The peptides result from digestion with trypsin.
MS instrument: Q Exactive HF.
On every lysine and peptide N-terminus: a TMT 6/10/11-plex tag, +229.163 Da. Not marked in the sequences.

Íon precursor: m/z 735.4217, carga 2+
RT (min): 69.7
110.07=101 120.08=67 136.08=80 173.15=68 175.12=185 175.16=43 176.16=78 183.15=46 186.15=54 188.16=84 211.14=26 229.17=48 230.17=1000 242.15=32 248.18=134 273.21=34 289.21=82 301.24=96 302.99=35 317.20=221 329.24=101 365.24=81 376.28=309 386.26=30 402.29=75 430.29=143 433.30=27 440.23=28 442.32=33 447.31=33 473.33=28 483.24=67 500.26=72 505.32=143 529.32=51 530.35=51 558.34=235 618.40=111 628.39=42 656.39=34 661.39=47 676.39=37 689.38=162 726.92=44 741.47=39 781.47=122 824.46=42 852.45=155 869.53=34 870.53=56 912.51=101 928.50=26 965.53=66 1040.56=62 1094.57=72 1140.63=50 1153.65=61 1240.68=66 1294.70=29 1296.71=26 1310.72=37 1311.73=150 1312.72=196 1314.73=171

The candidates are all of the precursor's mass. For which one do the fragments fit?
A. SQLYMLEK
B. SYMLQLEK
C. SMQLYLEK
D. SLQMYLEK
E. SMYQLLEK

Which one? D, SLQMYLEK. b and y ions that find a matching peak: 10 for A, 8 for B, 10 for C, 14 for D and 8 for E.

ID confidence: confident
Marked peaks: imm Y = 136.08 | tag ion = 230.17 | a1+ = 289.21 | b1+ = 317.20 | y1+ = 376.28 | a2+ = 402.29 | b2+ = 430.29 | y2+ = 505.32 | a3+ = 530.35 | b3+ = 558.34 | y3+ = 618.40 | a4+ = 661.39 | b4+ = 689.38 | prec-NH3++ = 726.92 | y4+ = 781.47 | a5+ = 824.46 | b5+ = 852.45 | y5+ = 912.51 | b6+ = 965.53 | y6+ = 1040.56 | b7+ = 1094.57 | y7+ = 1153.65
Likely interfering peptide: VAEVLQVPPMR, 2+, precursor 734.43. Ions: y1+ = 175.12 | y4+ = 500.26 | b3+ = 529.32 | b4+ = 628.39 | b5+ = 741.47 | b6+ = 869.53